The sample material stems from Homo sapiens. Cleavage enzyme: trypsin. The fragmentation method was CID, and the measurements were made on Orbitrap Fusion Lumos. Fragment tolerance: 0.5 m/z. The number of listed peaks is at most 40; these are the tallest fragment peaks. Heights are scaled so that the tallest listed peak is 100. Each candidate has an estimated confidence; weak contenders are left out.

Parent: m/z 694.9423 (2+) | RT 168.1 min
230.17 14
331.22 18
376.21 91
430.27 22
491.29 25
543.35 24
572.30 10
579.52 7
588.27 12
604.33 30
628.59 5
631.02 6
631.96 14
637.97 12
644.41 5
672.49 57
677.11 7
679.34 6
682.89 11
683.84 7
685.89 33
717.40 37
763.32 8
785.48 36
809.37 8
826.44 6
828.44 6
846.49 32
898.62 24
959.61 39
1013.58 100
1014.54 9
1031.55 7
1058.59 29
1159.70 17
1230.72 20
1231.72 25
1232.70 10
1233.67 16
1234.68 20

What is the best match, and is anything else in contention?
(+229.16)-TVLELLDK(+229.16) [0.99]

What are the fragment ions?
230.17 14 ?
331.22 18 b1
376.21 91 y1
430.27 22 b2
491.29 25 y2
543.35 24 b3
572.30 10 ?
579.52 7 ?
588.27 12 ?
604.33 30 y3
628.59 5 ?
631.02 6 ?
631.96 14 ?
637.97 12 ?
644.41 5 a4
672.49 57 b4
677.11 7 ?
679.34 6 ?
682.89 11 ?
683.84 7 ?
685.89 33 precursor-H2O 2+
717.40 37 y4
763.32 8 ?
785.48 36 b5
809.37 8 ?
826.44 6 ?
828.44 6 y5-H2O
846.49 32 y5
898.62 24 b6
959.61 39 y6
1013.58 100 b7
1014.54 9 b7 isotope
1031.55 7 ?
1058.59 29 y7
1159.70 17 ?
1230.72 20 ?
1231.72 25 ?
1232.70 10 ?
1233.67 16 ?
1234.68 20 ?

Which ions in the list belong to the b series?
b1, b2, b3, b4, b5, b6 and b7.

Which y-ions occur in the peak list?
y1, y2, y3, y4, y5, y6 and y7.

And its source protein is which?
14-3-3 protein theta (YWHAQ, P27348), residues 96 to 103.